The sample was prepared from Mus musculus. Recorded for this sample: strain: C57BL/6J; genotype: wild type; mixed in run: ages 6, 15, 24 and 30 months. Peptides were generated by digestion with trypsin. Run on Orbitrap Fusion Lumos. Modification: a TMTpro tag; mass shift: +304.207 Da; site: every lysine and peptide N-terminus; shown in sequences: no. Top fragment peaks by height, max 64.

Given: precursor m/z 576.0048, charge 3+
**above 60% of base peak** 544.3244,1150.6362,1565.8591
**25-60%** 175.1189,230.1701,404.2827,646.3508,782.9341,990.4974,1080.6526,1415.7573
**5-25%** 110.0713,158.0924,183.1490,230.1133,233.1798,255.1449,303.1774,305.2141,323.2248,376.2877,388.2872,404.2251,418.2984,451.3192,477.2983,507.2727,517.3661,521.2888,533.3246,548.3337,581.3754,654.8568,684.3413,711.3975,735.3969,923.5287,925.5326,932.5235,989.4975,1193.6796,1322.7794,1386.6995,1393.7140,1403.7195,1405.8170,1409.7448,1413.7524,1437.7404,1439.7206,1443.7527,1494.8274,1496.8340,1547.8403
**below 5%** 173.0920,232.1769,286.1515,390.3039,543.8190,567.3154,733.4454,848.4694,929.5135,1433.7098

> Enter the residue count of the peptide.
Number of residues: 9.

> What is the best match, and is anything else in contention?
LDKDLETQR
Certainty: 0.99

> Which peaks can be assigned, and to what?
m/z 175.12: y_1+
m/z 303.18: y_2+
m/z 404.23: y_3+
m/z 646.35: y_5+
m/z 1193.68: y_7+
m/z 654.86: y_8++
m/z 418.30: b_1+
m/z 533.32: b_2+
m/z 1080.65: b_4+
m/z 1322.78: b_6+
m/z 158.09: y_1-NH3+
m/z 286.15: y_2-NH3+
m/z 1405.82: b_7-H2O+
m/z 390.30: a_1+
m/z 305.21: whole tag